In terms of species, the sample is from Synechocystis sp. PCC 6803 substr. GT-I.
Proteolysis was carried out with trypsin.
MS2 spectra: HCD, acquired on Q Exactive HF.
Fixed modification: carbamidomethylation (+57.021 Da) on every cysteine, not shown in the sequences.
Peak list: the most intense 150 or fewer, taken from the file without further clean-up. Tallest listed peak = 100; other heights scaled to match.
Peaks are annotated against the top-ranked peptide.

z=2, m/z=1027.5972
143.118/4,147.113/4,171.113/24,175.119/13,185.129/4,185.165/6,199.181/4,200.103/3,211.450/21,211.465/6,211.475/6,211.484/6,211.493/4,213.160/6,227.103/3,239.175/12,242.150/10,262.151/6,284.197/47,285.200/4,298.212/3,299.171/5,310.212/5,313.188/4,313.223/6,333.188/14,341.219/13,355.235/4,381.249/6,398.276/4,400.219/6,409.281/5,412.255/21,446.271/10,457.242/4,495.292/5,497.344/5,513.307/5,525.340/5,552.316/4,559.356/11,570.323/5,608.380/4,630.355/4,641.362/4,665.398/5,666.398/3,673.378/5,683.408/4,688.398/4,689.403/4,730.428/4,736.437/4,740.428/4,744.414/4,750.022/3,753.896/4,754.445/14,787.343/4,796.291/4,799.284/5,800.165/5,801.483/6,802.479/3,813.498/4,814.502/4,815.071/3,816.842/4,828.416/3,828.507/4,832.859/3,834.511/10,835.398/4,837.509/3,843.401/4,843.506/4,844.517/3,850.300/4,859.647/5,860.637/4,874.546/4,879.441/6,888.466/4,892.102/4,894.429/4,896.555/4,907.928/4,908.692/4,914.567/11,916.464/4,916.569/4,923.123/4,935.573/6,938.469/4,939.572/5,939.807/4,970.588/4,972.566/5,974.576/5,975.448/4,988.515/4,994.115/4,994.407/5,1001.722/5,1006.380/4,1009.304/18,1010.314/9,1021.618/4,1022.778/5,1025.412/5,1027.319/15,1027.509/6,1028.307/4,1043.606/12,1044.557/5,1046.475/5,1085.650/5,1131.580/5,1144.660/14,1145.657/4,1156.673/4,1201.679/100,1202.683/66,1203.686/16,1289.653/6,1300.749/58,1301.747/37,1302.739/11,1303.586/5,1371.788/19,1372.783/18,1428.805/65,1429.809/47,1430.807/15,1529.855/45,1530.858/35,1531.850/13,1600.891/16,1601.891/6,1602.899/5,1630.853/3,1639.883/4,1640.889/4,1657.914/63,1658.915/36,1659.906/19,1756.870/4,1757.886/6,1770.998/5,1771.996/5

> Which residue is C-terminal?
Arginine [R].

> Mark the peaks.
m/z 175.119: y1 +R
m/z 262.151: y2 +S
m/z 333.188: y3 +A
m/z 446.271: y4 +L
m/z 559.356: y5 +L
m/z 688.398: y6 +E
m/z 801.483: y7 +L
m/z 914.567: y8 +L
m/z 1043.606: y9 +E
m/z 1144.660: y10 +T
m/z 1201.679: y11 +G
m/z 1300.749: y12 +V
m/z 1371.788: y13 +A
m/z 1428.805: y14 +G
m/z 1529.855: y15 +T
m/z 1600.891: y16 +A
m/z 1657.914: y17 +G
m/z 1770.998: y18 +L
m/z 171.113: b2 +VA
m/z 284.197: b3 +I
m/z 525.340: b6 +LGA
m/z 683.408: b8 +TG
m/z 754.445: b9 +A
m/z 896.555: y8-H2O
m/z 608.380: b7-H2O
m/z 665.398: b8-H2O
m/z 736.437: b9-H2O
m/z 143.118: a2
m/z 497.344: a6
m/z 185.129: int(AI)
m/z 242.150: int(LGA)
m/z 298.212: int(AIL)
m/z 355.235: int(AILG)
m/z 285.200: b3 isotope
m/z 666.398: b8-H2O isotope
m/z 689.403: y6 isotope
m/z 802.479: y7 isotope
m/z 1145.657: y10 isotope
m/z 1202.683: y11 isotope
m/z 1203.686: y11 2nd isotope
m/z 1301.747: y12 isotope
m/z 1302.739: y12 2nd isotope
m/z 1372.783: y13 isotope
m/z 1429.809: y14 isotope
m/z 1430.807: y14 2nd isotope
m/z 1530.858: y15 isotope
m/z 1531.850: y15 2nd isotope
m/z 1601.891: y16 isotope
m/z 1602.899: y16 2nd isotope
m/z 1658.915: y17 isotope
m/z 1659.906: y17 2nd isotope
m/z 1771.996: y18 isotope

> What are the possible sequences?
VAILGATGAVGTELLELLASR
Confidence: 99%
Close rivals: none in contention

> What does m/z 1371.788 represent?
The ion y13 accounts for m/z 1371.788: the last 13 residues (AVGTELLELLASR), charge 1+.